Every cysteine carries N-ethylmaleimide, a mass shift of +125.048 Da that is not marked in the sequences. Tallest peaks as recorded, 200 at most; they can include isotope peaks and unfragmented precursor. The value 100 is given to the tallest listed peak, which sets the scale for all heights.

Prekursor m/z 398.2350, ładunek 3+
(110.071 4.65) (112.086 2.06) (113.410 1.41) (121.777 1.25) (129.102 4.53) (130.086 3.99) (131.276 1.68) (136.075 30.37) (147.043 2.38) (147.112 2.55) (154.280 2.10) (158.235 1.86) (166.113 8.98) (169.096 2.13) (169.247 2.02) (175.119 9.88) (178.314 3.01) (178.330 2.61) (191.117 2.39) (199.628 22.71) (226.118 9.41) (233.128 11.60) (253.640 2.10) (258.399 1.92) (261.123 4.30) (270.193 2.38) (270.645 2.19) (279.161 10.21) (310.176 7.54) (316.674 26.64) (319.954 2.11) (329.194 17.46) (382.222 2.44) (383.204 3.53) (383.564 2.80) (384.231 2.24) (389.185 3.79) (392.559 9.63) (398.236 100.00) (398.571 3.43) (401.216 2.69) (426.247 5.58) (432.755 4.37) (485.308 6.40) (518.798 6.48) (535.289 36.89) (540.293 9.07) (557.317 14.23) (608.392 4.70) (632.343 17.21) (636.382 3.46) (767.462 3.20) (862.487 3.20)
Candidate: RATPPLPERR
How sure: 99%
Modifications: none | Chemical formula: C51H89N19O14 | Monoisotopic mass: 1191.6836 Da | Bonds covered: 6 of 9 | Protein: BY PROTMAP: gi|472582500|gb|EMS20186.1| BAR adaptor protein [Rhodosporidium toruloides NP11] gi|647402372|emb|CDR48626.1| RHTO0S19e01024g1_1 [Rhodosporidium toruloides] (FGENESH: predicted gene_13.184, A0A0K3CND9) | Residues: 424-433 | Organism: Rhodotorula toruloides | Neutral mass: 1191.683 Da | Stretches of unproven order: A2-T3, P5-L6, P7-E8
Marked peaks: 398.236 is prec³⁺, 329.194 is b3, 557.317 is y4, 279.161 is y4²⁺, 175.119 is y1, 392.559 is prec-NH3³⁺, 540.293 is y4-NH3, 166.113 is y2²⁺, 310.176 is b6-NH3²⁺, 518.798 is y9²⁺, 426.247 is b4, 608.392 is a6, 432.755 is y7²⁺, 383.204 is internal-PER, 636.382 is b6, 398.571 is prec³⁺ iso1, 767.462 is y6, 862.487 is b8, 384.231 is y6²⁺, 270.645 is y4-NH3²⁺, 253.640 is b5-NH3²⁺, 112.086 is immonium R-NH3

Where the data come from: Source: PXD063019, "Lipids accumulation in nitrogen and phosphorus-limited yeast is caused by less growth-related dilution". The study covers Yarrowia lipolytica and Rhodotorula toruloides. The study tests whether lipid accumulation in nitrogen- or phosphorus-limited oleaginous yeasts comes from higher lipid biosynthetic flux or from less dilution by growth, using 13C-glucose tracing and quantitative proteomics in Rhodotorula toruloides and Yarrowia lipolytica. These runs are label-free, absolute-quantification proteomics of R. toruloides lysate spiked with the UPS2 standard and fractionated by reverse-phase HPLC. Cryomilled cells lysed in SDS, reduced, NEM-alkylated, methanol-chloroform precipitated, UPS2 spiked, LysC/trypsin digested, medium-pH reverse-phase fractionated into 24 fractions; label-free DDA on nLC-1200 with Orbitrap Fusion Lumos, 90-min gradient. Recorded for this sample: strain: IFO0880; material: cells; method: label-free data-dependent acquisition, Orbitrap Fusion Lumos. Protein digestion was performed with trypsin. Tandem mass spectra were obtained by HCD.